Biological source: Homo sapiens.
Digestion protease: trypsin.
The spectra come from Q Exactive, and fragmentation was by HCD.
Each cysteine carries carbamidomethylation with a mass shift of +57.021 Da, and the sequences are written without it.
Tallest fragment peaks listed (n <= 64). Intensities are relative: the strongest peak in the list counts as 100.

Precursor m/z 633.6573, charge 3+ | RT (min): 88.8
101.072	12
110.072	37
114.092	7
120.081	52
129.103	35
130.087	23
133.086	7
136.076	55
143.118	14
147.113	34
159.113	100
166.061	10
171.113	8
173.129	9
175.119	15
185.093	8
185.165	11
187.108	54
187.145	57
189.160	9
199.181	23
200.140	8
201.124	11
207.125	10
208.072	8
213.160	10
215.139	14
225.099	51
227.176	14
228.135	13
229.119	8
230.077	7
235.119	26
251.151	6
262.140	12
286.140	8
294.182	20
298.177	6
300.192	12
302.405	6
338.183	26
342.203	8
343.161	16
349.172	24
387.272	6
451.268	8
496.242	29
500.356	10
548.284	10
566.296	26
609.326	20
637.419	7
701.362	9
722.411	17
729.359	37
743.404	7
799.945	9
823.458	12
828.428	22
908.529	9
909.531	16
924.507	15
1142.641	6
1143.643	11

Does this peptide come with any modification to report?
Yes, record oxidation on M8.

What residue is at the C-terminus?
The residue is lysine (K).

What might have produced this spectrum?
SHLLDYVM(ox)TTLLFSDK
Probability correct: 99%

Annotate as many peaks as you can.
187.145 (internal TL-CO), 136.076 (immonium Y), 120.081 (immonium F), 225.099 (b2), 110.072 (immonium H), 729.359 (b6), 129.103 (y1-H2O), 147.113 (y1), 496.242 (y4), 338.183 (b3), 566.296 (b5), 349.172 (y3), 199.181 (internal LL-CO), 130.087 (y1-NH3), 828.428 (b7), 609.326 (y5), 722.411 (y6), 924.507 (y8), 227.176 (internal LL), 215.139 (internal TL), 823.458 (y7), 262.140 (y2), 201.124 (internal LD-CO), 548.284 (b5-H2O), 701.362 (a6), 451.268 (b4), 229.119 (internal LD), 342.203 (internal LLD), 251.151 (internal HL)

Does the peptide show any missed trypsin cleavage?
There are none.